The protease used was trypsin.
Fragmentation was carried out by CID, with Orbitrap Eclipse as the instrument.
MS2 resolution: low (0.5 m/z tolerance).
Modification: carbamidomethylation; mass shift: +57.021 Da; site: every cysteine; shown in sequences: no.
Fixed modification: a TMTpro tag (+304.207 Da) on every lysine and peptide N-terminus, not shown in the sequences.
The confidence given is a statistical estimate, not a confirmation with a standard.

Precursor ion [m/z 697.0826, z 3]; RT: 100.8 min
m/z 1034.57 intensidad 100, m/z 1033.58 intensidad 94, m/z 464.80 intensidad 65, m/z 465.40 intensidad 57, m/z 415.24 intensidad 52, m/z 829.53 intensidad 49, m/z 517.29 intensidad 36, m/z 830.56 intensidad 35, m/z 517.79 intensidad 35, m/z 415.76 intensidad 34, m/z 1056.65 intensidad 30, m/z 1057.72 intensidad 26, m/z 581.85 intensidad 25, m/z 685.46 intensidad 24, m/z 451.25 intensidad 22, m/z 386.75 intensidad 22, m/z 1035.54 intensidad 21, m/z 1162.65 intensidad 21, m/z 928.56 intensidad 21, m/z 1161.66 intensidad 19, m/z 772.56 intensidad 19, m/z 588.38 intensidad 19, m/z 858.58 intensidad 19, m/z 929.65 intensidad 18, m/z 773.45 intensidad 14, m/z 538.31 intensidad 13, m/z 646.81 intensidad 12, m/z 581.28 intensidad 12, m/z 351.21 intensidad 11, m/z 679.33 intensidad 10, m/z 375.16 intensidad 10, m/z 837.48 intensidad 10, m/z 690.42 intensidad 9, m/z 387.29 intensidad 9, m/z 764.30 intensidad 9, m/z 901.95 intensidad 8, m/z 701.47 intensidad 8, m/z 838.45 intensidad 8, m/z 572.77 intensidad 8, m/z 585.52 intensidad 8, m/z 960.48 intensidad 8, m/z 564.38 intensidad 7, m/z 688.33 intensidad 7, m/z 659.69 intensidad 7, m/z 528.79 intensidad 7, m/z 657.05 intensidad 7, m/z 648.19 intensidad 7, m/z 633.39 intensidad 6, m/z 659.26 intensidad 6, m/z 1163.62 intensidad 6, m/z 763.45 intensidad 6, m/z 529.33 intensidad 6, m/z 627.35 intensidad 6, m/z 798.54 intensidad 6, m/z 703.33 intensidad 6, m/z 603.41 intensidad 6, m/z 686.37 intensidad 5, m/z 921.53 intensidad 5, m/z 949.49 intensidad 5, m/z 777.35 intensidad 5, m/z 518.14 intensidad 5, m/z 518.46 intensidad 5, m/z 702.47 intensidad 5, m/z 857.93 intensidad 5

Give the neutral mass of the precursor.
2088.226 Da, i.e. (m/z − 1.00728) × 3.

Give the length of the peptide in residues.
Number of residues: 17.

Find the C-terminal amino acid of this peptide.
R, that is, arginine.

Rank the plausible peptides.
#1 GLLLAGVQPVFSEVSLR 99%

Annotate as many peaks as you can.
ion	m/z
y3	375.16
y5	603.41
y6	690.42
y7	837.48
y9	1033.58
y9(2+)	517.29
y10	1161.66
y10(2+)	581.28
y12(2+)	659.26
b3	588.38
b4	701.47
b4(2+)	351.21
b5	772.56
b5(2+)	386.75
b6	829.53
b6(2+)	415.24
b7	928.56
b7(2+)	464.80
b8	1056.65
b8(2+)	528.79
b14(2+)	857.93
b15(2+)	901.95
b8 iso1	1057.72

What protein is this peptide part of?
SAM-dependent methyltransferase (KY5_2494, A0A291Q7D4), residues 160 to 176.

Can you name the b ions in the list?
b3, b4, b5, b6, b7, b8, b14 and b15.